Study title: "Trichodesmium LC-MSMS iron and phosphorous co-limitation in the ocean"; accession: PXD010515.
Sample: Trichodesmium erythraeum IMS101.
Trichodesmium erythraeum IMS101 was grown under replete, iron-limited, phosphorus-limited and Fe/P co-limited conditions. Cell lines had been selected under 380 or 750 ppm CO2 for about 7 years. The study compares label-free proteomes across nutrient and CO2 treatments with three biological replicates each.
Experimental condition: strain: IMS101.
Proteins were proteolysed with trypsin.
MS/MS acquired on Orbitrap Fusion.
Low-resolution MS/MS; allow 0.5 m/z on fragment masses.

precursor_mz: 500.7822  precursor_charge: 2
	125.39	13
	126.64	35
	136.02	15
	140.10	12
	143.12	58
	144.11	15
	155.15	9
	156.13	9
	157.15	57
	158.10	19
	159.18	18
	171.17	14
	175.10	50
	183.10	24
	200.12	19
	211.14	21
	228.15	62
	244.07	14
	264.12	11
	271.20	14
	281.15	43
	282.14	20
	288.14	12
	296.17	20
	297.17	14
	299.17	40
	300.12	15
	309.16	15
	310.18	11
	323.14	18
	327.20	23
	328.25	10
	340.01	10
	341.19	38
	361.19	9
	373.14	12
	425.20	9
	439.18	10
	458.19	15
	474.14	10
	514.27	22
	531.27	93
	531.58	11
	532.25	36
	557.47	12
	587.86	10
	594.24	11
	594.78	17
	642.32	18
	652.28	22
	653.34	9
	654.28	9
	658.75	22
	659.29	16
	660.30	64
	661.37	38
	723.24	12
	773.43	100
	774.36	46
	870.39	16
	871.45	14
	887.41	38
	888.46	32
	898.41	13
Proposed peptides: {"LNLEGWLR": 0.99}
Chemical formula: C46H73N13O12
Theoretical neutral mass: 999.5502 Da
Cleavages seen: 7 of 7
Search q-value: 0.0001
From protein: Glycosyl transferase, family 2 (Tery_2856, Q110P4)
Species: Trichodesmium erythraeum
Precursor neutral mass: 999.550 Da
Explained peaks:
y6 773.43
y4 531.27
y5 660.30
b2 228.15
y1-H2O 157.15
y1 175.10
y6 isotope 774.36
y7 887.41
b3 341.19
y4-NH3 514.27
b2-NH3 211.14
a2 200.12
b3-H2O 323.14
y5-H2O 642.32
y7-NH3 870.39
y2-NH3 271.20
y2 288.14
y3 474.14